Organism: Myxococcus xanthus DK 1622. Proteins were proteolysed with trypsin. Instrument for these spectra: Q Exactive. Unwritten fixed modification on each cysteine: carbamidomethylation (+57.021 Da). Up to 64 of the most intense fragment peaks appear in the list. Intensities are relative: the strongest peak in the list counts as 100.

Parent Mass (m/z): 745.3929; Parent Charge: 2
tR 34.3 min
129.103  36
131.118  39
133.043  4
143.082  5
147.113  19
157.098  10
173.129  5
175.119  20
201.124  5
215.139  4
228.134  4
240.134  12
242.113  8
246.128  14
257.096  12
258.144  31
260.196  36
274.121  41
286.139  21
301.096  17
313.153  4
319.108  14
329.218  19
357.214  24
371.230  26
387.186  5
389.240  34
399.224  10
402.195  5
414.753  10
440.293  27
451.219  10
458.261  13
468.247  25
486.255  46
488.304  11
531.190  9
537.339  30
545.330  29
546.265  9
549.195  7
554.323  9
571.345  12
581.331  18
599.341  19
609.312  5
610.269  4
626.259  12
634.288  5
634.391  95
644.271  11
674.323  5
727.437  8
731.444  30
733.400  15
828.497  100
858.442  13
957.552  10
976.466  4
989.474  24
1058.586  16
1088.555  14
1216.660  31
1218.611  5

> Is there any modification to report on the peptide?
No, none.

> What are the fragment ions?
147.11 = y1 +K, 537.34 = y5, 634.39 = y6 +P, 731.44 = y7 +P, 828.50 = y8 +P, 414.75 = y8(2+), 1058.59 = y10 +TE, 1216.66 = y12 +GT, 274.12 = b2 +LC, 129.10 = y1-H2O, 644.27 = b6-H2O, 246.13 = a2, 301.10 = internal CGT-H2O, 319.11 = internal CGT, 133.04 = imm C(cam)

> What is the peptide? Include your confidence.
LCGTTEPPPPPPVK
Probability: 0.99
Likely interfering peptide: AASTAVMIAQGGGAER (2+, m/z 745.37): 143.08 = b2, 175.12 = y1, 402.20 = b5, 546.27 = y6, 674.32 = y7, 858.44 = y9, 1088.56 = y11